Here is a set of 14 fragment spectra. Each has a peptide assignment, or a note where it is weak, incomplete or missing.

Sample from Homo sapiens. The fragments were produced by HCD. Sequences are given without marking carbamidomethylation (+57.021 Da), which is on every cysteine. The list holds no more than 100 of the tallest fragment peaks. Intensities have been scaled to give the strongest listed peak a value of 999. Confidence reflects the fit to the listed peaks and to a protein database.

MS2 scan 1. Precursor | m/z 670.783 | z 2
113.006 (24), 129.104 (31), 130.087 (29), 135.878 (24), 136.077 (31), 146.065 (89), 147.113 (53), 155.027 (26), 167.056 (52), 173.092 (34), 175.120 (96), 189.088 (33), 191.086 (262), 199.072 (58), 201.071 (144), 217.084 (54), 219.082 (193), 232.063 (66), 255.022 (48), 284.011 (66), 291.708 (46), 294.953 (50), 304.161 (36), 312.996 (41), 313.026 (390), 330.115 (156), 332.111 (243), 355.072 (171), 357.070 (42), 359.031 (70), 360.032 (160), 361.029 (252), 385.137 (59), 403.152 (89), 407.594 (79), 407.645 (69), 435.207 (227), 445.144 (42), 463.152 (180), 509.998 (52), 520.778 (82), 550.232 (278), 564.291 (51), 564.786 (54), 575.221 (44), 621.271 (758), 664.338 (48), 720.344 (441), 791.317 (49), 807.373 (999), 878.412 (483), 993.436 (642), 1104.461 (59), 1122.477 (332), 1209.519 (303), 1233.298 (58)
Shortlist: {"MSEDASVADMER": "firm, 99%"}
PTMs: none; Source protein: Protein Mis18-alpha (MIS18A, Q9NYP9)
Assignments:
175.120,y1
189.088,int. SE-CO
191.086,a2
199.072,int. SE-H2O
201.071,b2-H2O
217.084,int. SE
219.082,b2
304.161,y2
330.115,b3-H2O
332.111,int. SED
403.152,int. SEDA
435.207,y3
445.144,b4-H2O
463.152,b4
550.232,y4
621.271,y5
720.344,y6
807.373,y7
878.412,y8
993.436,y9
1104.461,y10-H2O
1122.477,y10
1209.519,y11

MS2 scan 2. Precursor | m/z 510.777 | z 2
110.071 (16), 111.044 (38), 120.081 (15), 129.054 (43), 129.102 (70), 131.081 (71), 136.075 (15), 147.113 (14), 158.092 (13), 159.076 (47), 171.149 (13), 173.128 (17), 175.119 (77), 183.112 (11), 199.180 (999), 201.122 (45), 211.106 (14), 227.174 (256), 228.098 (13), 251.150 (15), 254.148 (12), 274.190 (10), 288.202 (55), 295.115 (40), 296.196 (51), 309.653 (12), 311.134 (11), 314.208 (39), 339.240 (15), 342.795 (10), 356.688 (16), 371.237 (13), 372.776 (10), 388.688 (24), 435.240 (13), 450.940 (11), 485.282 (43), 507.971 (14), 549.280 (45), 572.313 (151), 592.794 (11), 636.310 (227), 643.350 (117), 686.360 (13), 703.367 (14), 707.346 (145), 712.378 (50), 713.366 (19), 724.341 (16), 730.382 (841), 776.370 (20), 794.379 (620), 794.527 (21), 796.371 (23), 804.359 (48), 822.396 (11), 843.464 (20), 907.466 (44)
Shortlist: {"LLSASNM[Oxidation]LR": "firm, 99%"}
PTMs: oxidation on M7; Source protein: Isocitrate dehydrogenase [NAD] subunit beta, mitochondrial (IDH3B, O43837)
Assignments:
131.081,int. SA-CO
158.092,y1-NH3
159.076,int. SA
173.128,int. LS-CO
175.119,y1
183.112,int. LS-H2O
199.180,a2
201.122,int. LS
227.174,b2
288.202,y2
296.196,b3-H2O
309.653,y5-H2O 2+
314.208,b3
371.237,y3-CH4SO
388.688,y7-H2O 2+
435.240,y3
485.282,y4-CH4SO
549.280,y4
572.313,y5-CH4SO
636.310,y5
643.350,y6-CH4SO
707.346,y6
730.382,y7-CH4SO
776.370,y7-H2O
794.379,y7
843.464,y8-CH4SO
907.466,y8

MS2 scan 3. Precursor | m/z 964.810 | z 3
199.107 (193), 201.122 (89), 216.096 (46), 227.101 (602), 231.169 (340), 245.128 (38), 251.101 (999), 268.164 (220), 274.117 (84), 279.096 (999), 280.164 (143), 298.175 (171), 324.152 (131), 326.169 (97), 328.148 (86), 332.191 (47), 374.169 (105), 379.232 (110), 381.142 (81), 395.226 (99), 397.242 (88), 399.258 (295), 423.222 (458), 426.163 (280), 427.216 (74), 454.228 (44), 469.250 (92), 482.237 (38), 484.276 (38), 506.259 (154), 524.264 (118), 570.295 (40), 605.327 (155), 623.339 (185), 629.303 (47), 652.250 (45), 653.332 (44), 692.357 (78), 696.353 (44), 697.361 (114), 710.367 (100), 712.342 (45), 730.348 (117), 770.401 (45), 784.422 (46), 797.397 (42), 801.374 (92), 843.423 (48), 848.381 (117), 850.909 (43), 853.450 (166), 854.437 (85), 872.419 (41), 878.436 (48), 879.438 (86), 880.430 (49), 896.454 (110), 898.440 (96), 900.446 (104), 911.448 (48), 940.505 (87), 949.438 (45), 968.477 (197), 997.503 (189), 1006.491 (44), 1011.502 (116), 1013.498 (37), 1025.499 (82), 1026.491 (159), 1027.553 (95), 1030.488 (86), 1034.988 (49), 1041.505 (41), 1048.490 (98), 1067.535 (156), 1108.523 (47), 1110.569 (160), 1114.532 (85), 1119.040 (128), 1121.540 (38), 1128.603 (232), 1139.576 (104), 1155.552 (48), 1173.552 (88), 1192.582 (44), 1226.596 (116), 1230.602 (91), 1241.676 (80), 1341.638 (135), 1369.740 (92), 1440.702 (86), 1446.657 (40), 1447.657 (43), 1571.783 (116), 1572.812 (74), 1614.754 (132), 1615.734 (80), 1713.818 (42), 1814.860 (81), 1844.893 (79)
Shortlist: {"DYFPEPVTVSWN[Deamidated]SGALTSGVHTFPAVL": "good, 95%"}
PTMs: deamidation on N12
Assignments:
216.096,int. SGA
231.169,y2
251.101,a2
268.164,int. PAV
279.096,b2
280.164,int. PVT-H2O
298.175,int. PVT
324.152,int. PEP
326.169,int. EPV
374.169,int. FPE
397.242,int. PVTV
399.258,y4
423.222,int. PEPV
426.163,b3
427.216,int. EPVT
484.276,int. PVTVS
524.264,int. PEPVT
623.339,int. PEPVTV
652.250,b5
784.422,y7
848.381,b7
879.438,y17 2+
940.505,y9
949.438,b8
1027.553,y10
1030.488,b9-H2O
1048.490,b9
1110.569,y11-H2O
1114.532,b21-H2O 2+
1128.603,y11
1241.676,y12
1369.740,y14
1571.783,y16
1844.893,y18

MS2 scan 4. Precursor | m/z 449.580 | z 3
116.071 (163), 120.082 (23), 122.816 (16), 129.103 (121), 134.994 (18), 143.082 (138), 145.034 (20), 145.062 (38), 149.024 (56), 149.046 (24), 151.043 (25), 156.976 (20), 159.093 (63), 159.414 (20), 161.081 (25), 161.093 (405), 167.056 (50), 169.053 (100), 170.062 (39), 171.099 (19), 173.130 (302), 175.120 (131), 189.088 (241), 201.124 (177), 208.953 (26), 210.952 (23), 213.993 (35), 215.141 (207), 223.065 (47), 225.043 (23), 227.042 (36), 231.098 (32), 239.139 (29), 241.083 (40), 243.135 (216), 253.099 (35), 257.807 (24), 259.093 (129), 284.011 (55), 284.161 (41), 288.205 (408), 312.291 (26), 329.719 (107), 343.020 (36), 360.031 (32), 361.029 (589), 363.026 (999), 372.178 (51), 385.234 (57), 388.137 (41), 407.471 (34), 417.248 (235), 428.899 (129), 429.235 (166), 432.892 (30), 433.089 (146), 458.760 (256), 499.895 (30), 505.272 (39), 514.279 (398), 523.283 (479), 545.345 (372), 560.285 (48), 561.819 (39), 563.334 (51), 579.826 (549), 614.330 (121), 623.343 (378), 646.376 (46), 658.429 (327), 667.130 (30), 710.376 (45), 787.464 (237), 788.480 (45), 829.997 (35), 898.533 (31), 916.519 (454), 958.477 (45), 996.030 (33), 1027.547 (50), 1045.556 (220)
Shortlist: {"TSLEEEIKEIR": "firm, 99%"}
PTMs: none; Source protein: Glycerol-3-phosphate acyltransferase 4 (GPAT4, Q86UL3)
Assignments:
161.093,a2
173.130,int. SL-CO
175.120,y1
189.088,b2
201.124,int. SL
215.141,int. LE-CO
231.098,int. EE-CO
241.083,int. EE-H2O
243.135,int. LE
259.093,int. EE
284.161,b3-H2O
288.205,y2
329.719,y5 2+
372.178,int. LEE
385.234,y6-H2O 2+
388.137,int. EEE
417.248,y3
458.760,y7 2+
514.279,y8-H2O 2+
523.283,y8 2+
545.345,y4
579.826,y9 2+
614.330,y10-H2O 2+
623.343,y10 2+
658.429,y5
916.519,y7
1027.547,y8-H2O
1045.556,y8

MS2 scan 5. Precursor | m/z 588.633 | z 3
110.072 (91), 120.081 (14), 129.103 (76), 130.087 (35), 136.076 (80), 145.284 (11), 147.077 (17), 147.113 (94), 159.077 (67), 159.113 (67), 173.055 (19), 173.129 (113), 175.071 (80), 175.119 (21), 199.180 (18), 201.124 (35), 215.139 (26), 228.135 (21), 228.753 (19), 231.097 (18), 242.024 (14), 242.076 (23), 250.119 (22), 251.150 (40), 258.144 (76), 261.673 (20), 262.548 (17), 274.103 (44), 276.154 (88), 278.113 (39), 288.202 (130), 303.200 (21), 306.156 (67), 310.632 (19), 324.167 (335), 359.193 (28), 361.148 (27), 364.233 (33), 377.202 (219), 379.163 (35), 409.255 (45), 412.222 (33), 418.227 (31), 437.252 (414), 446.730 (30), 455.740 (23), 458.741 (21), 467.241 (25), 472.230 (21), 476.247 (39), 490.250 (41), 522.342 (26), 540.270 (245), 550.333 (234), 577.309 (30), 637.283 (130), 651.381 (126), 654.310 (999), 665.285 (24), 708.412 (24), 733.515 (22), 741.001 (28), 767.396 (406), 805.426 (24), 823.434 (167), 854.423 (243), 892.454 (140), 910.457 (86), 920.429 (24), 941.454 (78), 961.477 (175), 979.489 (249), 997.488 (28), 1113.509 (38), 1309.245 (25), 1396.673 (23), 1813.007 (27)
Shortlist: {"SVHLITGDSSINYTEK": "firm, 99%"}
PTMs: none; Source protein: Nuclear receptor subfamily 2 group C member 1 (NR2C1, P13056)
Assignments:
110.072,imm. H
129.103,y1-H2O
130.087,y1-NH3
136.076,imm. Y
147.077,int. SS-CO
147.113,y1
159.077,int. TG
159.113,a2
173.055,int. GD
173.129,int. SI-CO
175.071,int. SS
201.124,int. SI
215.139,int. IT
228.135,int. IN
231.097,int. TE
250.119,int. NY-CO
251.150,int. HL
258.144,y2-H2O
274.103,int. TGD
276.154,y2
278.113,int. NY
306.156,b3-H2O
324.167,b3
359.193,y3-H2O
361.148,int. NYT-H2O
364.233,int. HLI
377.202,y3
379.163,int. NYT
409.255,a4
412.222,b8 2+
437.252,b4
446.730,b9-H2O 2+
455.740,b9 2+
490.250,b10-H2O 2+
522.342,a5
540.270,y4
550.333,b5
637.283,y5-NH3
651.381,b6
654.310,y5
708.412,b7
767.396,y6
805.426,b8-H2O
823.434,b8
854.423,y7
892.454,b9-H2O
910.457,b9
941.454,y8
979.489,b10-H2O
997.488,b10
1113.509,y10

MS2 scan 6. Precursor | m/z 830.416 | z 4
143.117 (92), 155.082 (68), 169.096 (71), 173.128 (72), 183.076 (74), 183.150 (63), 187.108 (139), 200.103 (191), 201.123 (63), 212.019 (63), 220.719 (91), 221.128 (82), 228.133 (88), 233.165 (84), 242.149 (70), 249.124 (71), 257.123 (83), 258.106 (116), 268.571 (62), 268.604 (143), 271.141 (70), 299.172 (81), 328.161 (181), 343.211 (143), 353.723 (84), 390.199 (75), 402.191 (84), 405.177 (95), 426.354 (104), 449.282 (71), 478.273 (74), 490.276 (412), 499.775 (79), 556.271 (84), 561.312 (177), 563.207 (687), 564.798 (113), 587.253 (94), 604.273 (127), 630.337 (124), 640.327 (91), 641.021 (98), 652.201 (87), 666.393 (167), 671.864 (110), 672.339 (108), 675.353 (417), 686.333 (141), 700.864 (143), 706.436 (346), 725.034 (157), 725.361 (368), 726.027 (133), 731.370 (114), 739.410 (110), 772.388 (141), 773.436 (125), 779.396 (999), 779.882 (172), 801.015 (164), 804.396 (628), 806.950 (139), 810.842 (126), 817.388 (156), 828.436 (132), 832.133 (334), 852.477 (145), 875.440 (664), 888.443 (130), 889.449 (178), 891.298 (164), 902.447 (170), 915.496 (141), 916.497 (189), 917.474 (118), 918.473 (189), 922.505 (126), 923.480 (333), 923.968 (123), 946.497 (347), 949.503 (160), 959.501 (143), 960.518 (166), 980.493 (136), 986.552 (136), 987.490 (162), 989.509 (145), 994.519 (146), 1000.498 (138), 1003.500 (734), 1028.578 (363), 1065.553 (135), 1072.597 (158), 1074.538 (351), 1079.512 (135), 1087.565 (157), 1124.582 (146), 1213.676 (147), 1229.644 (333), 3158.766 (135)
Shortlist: {"AQQEFAAGVFSNPAVRTAAANAAAGAAENAFRAP at M+1": "fair, 75%", "AQQEFAAGVFSN[Deamidated]PAVRTAAANAAAGAAENAFRAP": "speculative, 10%"}
Source protein: Secretory carrier-associated membrane protein 3 (SCAMP3, O14828)
Assignments, assuming the first:
169.096,y2-H2O
183.076,b2-NH3
187.108,y2
200.103,b2
228.133,int. AGV
257.123,int. AAN
271.141,int. AAAG
299.172,int. AAGV
328.161,b3
343.211,y3
405.177,int. QEF
490.276,y4
561.312,y5
587.253,b5-NH3
604.273,b5
675.353,y6
772.388,y17 2+
804.396,y7
875.440,y8
902.447,b9
923.480,b18 2+
994.519,b20 2+
1003.500,y10
1074.538,y11

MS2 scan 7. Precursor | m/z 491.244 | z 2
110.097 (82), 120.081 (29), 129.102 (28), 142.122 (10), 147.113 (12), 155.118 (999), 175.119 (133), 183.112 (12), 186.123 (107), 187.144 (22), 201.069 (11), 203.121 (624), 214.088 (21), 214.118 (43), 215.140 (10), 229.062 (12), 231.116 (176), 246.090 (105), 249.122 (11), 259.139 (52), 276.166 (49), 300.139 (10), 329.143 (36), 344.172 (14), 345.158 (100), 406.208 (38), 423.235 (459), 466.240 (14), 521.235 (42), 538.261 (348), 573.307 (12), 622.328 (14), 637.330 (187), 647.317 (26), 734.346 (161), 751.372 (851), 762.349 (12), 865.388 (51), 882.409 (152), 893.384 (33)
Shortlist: {"VMNVDFTR": "firm, 99%"}
PTMs: none; Source protein: Ubl carboxyl-terminal hydrolase 18 (USP18, Q9UMW8)
Assignments:
120.081,imm. F
175.119,y1
186.123,int. NV-CO
203.121,a2
214.118,int. NV
231.116,b2
246.090,int. MN
249.122,int. FT
259.139,y2-NH3
276.166,y2
329.143,int. NVD
345.158,b3
406.208,y3-NH3
423.235,y3
521.235,y4-NH3
538.261,y4
637.330,y5
734.346,y6-NH3
751.372,y6
865.388,y7-NH3
882.409,y7

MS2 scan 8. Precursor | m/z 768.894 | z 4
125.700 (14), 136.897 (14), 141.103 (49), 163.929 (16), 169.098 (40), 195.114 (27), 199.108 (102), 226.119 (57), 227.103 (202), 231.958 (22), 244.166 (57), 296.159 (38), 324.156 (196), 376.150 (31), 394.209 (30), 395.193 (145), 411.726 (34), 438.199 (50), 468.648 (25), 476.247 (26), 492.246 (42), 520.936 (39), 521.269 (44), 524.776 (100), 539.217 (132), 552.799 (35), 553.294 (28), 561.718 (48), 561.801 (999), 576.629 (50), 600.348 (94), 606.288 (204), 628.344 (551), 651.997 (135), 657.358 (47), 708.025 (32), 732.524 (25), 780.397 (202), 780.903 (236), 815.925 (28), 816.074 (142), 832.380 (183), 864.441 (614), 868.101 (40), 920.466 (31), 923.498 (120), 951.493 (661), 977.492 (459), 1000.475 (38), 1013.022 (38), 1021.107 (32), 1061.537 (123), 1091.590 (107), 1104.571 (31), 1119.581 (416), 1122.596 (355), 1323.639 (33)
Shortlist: {"RLESAAPPEPAPEPAPQPDPRPDSQPTPK": "good, 90%"}
PTMs: none; Source protein: Proline-rich transmembrane protein 2 (PRRT2, Q7Z6L0)
Assignments:
141.103,int. AP-CO
169.098,int. AP
195.114,int. PP
199.108,int. PT
226.119,int. PQ
227.103,int. PE
244.166,y2
296.159,int. PTP
324.156,int. PPE
394.209,int. PAPQ
395.193,int. APPE
411.726,b8 2+
438.199,int. PQPD
476.247,b9 2+
492.246,int. PPEPA
524.776,b10 2+
552.799,y10-H2O 2+
553.294,y5-NH3
561.801,y10 2+
576.629,y16 3+
600.348,a6
606.288,int. PAPQPD
628.344,b6
651.997,y18 3+
657.358,y6
708.025,y20 3+
780.397,y14 2+
780.903,y14 2+ M+1
815.925,y15 2+
864.441,y16 2+
923.498,a9
951.493,b9
977.492,y18 2+
1061.537,y20 2+
1091.590,a11
1104.571,y10-H2O
1119.581,b11
1122.596,y10

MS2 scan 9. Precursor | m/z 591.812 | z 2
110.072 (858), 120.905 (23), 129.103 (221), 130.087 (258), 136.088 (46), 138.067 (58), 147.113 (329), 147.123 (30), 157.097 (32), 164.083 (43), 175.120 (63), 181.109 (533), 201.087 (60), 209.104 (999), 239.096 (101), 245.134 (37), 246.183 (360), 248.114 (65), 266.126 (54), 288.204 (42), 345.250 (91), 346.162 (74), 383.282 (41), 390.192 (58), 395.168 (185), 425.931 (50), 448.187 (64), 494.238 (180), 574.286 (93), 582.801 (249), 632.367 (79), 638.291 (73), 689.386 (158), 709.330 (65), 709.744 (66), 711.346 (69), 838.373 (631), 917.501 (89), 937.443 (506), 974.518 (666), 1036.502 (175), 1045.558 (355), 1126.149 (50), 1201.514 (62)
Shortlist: {"HAGEVGSAEVVK": "firm, 99%"}
PTMs: none; Source protein: Adenosine deaminase (ADA, P00813)
Assignments:
110.072,imm. H
129.103,y1-H2O
130.087,y1-NH3
147.113,y1
157.097,int. VG
181.109,a2
201.087,int. AE
209.104,b2
246.183,y2
248.114,b3-H2O
266.126,b3
345.250,y3
346.162,b8-H2O 2+
395.168,b4
494.238,b5
582.801,parent-H2O 2+
632.367,y6
638.291,b7
689.386,y7
709.330,b8
838.373,b9
917.501,y9
937.443,b10
974.518,y10
1036.502,b11
1045.558,y11

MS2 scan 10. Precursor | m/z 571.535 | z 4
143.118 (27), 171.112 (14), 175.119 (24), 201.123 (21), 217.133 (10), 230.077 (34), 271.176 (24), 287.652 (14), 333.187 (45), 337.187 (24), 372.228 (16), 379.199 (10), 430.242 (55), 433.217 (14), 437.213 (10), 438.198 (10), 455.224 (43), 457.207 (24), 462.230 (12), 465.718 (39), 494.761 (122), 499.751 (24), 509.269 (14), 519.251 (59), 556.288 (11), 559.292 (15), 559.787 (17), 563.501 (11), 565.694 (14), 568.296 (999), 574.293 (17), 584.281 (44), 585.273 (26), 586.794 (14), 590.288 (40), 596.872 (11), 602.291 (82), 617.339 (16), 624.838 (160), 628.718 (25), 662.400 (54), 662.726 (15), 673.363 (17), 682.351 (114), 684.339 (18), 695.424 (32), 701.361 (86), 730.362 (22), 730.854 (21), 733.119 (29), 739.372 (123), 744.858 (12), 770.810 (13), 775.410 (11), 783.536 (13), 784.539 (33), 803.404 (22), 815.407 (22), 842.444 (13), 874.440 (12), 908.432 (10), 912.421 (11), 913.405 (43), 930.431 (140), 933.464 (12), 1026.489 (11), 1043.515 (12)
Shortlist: {"[Carbamyl]-GIMNSFLNDIFERIAGEASR": "firm, 99%"}
PTMs: carbamylation on the N-terminus
Assignments:
175.119,y1
230.077,int. ND
333.187,y3
379.199,y10 3+
430.242,y8 2+
433.217,int. FER
462.230,y4
494.761,y9 2+
519.251,y5
559.292,y10-H2O 2+
559.787,y10-NH3 2+
568.296,y10 2+
590.288,y6
624.838,y11 2+
682.351,y12 2+
730.362,y13-H2O 2+
730.854,y13-NH3 2+
739.372,y13 2+
842.444,y8-NH3

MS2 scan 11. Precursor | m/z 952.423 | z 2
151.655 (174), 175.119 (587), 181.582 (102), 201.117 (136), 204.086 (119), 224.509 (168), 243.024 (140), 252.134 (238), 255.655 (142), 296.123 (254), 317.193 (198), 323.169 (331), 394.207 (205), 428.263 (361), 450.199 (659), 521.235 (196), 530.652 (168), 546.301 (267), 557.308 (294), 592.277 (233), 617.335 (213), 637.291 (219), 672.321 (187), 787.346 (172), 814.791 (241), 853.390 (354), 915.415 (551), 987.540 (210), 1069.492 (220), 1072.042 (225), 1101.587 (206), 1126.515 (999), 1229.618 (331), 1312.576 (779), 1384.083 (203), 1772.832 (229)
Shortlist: {"[Gln->pyro-Glu]-QSPPGAAGEGPGGADDEGPVR": "firm, 99%"}
PTMs: cyclisation to pyroglutamate on the N-terminus; Source protein: Protein phosphatase 1 regulatory subunit 14B (PPP1R14B, Q96C90)
Assignments:
175.119,y1
252.134,int. PPG
296.123,b3
323.169,int. PPGA
394.207,int. PPGAA
428.263,y4
450.199,b5
521.235,b6
557.308,y5
592.277,b7
672.321,y6
787.346,y7
853.390,y19 2+
915.415,y9
1069.492,y11
1126.515,y12
1312.576,y14

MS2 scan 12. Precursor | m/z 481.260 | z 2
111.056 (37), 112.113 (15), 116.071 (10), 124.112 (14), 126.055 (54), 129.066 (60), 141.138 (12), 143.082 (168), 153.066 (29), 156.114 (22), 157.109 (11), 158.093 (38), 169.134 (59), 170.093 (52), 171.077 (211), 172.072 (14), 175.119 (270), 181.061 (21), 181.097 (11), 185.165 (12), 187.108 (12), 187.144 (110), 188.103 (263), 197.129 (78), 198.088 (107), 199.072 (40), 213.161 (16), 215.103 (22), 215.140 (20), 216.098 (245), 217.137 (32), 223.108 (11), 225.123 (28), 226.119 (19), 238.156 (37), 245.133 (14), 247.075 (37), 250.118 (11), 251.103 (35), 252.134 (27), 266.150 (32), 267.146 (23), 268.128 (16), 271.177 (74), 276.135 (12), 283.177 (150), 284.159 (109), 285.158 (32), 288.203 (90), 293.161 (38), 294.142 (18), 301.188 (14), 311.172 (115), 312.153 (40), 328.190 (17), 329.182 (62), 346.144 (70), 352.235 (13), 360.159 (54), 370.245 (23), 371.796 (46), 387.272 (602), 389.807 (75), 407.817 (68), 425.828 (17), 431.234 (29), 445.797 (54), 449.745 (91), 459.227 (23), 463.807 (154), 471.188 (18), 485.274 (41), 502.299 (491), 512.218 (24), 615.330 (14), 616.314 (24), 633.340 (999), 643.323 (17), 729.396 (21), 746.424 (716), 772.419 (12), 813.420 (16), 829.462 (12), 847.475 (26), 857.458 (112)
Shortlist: {"NTLMDVLR": "firm, 99%"}
PTMs: none; Source protein: Probable tubulin polyglutamylase TTLL9 (TTLL9, Q3SXZ7)
Assignments:
157.109,y1-H2O
158.093,y1-NH3
175.119,y1
185.165,int. VL-CO
187.108,int. DV-CO
187.144,int. TL-CO
188.103,a2
197.129,int. TL-H2O
198.088,b2-H2O
199.072,b2-NH3
213.161,int. VL
215.103,int. DV
215.140,int. TL
216.098,b2
217.137,int. LM-CO
245.133,int. LM
247.075,int. MD
271.177,y2-NH3
288.203,y2
301.188,a3
311.172,b3-H2O
312.153,b3-NH3
328.190,int. DVL
329.182,b3
346.144,int. MDV
360.159,int. LMD
370.245,y3-NH3
387.272,y3
459.227,int. LMDV
485.274,y4-NH3
502.299,y4
615.330,y5-H2O
616.314,y5-NH3
633.340,y5
729.396,y6-NH3
746.424,y6
829.462,y7-H2O
847.475,y7

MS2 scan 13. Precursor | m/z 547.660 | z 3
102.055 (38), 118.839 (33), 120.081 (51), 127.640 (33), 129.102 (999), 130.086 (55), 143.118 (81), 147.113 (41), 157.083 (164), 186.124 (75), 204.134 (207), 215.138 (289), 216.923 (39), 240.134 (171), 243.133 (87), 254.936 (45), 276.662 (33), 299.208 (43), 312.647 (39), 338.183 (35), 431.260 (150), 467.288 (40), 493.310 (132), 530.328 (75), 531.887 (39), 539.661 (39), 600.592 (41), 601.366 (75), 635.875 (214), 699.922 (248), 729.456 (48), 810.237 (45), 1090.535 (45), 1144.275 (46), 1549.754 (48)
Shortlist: {"LEKGLDGAKKAVGGLGK": "firm, 99%"}
PTMs: none; Source protein: Dermcidin (DCD, P81605)
Assignments:
102.055,imm. E
129.102,y1-H2O
130.086,y1-NH3
147.113,y1
186.124,y2-H2O
204.134,y2
215.138,a2
243.133,b2
299.208,y3-H2O
431.260,y5
493.310,y11 2+
530.328,y6
601.366,y7
635.875,y14 2+
699.922,y15 2+
729.456,y8

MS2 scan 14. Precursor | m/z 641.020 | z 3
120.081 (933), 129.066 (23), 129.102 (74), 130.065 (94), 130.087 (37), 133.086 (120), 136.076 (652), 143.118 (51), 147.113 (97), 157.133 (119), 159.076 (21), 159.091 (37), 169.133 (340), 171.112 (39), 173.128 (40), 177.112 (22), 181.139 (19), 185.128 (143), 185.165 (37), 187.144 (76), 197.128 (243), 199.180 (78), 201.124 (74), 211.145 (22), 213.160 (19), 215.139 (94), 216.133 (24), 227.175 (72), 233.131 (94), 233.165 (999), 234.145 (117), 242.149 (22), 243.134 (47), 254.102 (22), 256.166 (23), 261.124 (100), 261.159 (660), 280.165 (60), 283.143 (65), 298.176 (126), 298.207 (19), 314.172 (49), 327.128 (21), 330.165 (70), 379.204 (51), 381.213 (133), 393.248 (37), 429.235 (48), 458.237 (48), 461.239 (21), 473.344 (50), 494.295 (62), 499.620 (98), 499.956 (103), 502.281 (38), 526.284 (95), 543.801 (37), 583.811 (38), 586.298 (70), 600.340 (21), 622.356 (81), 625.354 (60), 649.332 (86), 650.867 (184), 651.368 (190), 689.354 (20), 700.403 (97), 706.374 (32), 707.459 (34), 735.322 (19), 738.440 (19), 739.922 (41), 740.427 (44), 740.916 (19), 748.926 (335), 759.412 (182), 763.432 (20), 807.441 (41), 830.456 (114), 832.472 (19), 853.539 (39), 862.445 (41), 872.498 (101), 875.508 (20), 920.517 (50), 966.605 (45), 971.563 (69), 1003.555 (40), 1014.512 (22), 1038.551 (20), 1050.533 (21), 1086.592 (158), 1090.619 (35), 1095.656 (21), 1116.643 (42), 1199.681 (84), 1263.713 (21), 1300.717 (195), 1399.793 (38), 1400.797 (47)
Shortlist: {"LFYPVTLDVLHQIFSK at M+1": "good, 90%"}
PTMs: none; Source protein: Polypyrimidine tract-binding protein 1 (PTBP1, P26599)
Assignments:
120.081,imm. F
129.102,y1-H2O
130.087,y1-NH3
136.076,imm. Y
147.113,y1
169.133,int. PV-CO
173.128,int. VT-CO
185.165,int. VL-CO
187.144,int. TL-CO
197.128,int. PV
201.124,int. VT
213.160,int. VL
215.139,int. TL
216.133,y2-H2O
233.165,a2
234.145,y2
242.149,int. QI
261.124,int. YP
261.159,b2
280.165,int. PVT-H2O
298.176,int. PVT
330.165,int. TLD
381.213,y3
429.235,int. VTLD
461.239,int. YPVT
494.295,y4
499.620,y13 3+
499.956,y13 3+ M+1
526.284,int. PVTLD
543.801,y9 2+
600.340,y10 2+
622.356,y5
625.354,int. PVTLDV
650.867,y11 2+
651.368,y11 2+ M+1
700.403,y12 2+
739.922,y13-H2O 2+
740.427,y13-H2O 2+ M+1
748.926,y13 2+
759.412,y6
830.456,y14 2+
872.498,y7
971.563,y8
1086.592,y9
1199.681,y10
1300.717,y11
1399.793,y12
1400.797,y12 M+1